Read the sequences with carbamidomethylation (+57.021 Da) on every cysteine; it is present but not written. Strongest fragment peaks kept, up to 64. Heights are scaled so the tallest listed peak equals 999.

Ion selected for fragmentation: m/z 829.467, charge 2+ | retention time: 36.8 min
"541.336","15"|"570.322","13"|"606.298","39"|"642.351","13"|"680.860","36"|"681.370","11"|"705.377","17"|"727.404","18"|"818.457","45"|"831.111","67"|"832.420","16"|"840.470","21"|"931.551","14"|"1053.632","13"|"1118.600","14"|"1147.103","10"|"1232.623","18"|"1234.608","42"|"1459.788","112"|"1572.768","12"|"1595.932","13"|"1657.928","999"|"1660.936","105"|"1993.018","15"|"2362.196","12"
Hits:
  VVVKDGEILVGCLTR	99%
Modified residues: only the fixed ones
Chemical formula: C72H128N20O22S
Calculated mass: 1656.9233 Da
Intensity explained: 79%
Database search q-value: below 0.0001
Residues the ladder does not order: G6-E7, G11-R15
Matched peaks:
541.336 b5
606.298 y5
680.860 y12^2
705.377 y6
727.404 b7
818.457 y7
840.470 b8
931.551 y8
1232.623 y11
1459.788 y13
1657.928 p

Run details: Derived from Flavobacterium johnsoniae. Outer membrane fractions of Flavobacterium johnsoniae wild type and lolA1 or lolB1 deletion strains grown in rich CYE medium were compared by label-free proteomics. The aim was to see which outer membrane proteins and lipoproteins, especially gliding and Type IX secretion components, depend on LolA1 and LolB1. The enzyme used for digestion was trypsin. Mass spectrometer used: timsTOF Pro.